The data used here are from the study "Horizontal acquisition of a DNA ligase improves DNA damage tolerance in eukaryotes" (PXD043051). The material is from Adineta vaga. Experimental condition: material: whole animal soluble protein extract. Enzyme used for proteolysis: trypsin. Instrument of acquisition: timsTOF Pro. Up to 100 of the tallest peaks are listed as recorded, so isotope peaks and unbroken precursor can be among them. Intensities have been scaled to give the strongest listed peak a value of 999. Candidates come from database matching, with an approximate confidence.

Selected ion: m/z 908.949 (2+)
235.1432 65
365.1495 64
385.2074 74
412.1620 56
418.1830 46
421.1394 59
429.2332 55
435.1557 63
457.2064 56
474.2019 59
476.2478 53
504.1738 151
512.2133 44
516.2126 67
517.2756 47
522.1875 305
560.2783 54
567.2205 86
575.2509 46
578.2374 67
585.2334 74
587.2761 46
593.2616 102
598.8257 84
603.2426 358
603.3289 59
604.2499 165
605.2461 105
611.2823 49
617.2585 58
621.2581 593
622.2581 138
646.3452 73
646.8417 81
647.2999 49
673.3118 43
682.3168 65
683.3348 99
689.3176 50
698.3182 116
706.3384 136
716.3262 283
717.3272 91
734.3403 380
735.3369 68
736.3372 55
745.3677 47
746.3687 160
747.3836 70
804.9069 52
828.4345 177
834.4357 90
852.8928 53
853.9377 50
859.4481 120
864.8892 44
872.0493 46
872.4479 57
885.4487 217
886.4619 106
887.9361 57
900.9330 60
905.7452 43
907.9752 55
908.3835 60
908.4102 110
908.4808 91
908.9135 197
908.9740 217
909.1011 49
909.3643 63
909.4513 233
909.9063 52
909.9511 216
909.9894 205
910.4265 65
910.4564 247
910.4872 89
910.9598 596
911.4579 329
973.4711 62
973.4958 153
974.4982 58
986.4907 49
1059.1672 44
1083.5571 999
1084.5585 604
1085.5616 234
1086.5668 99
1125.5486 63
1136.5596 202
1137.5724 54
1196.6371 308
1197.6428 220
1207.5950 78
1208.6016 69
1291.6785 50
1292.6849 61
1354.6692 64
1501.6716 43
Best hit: SAM[+15.9949]DTVLPTGPGAWELR (prob. 0.99)
Backbone bonds with an ion: 8 of 16; Residues whose order the peaks leave open: S1-D4, P11-A13, W14-R17
Fragment assignments: 421.1394 (b_4); 429.2332 (int DTVL); 435.1557 (int AM[+15.9949]DT); 504.1738 (b_5-H2O); 522.1875 (b_5); 593.2616 (a_6); 598.8257 (y_11²⁺); 603.2426 (b_6-H2O); 603.3289 (y_4); 604.2499 (b_6-H2O iso1); 621.2581 (b_6); 622.2581 (b_6 iso1); 716.3262 (b_7-H2O); 717.3272 (b_7-H2O iso1); 734.3403 (b_7); 735.3369 (b_7 iso1); 736.3372 (b_7 iso2); 747.3836 (y_14-H2O²⁺); 828.4345 (y_7); 885.4487 (y_8); 986.4907 (y_9); 1083.5571 (y_10); 1084.5585 (y_10 iso1); 1085.5616 (y_10 iso2); 1086.5668 (y_10 iso3); 1125.5486 (b_12-H2O); 1196.6371 (y_11); 1197.6428 (y_11 iso1)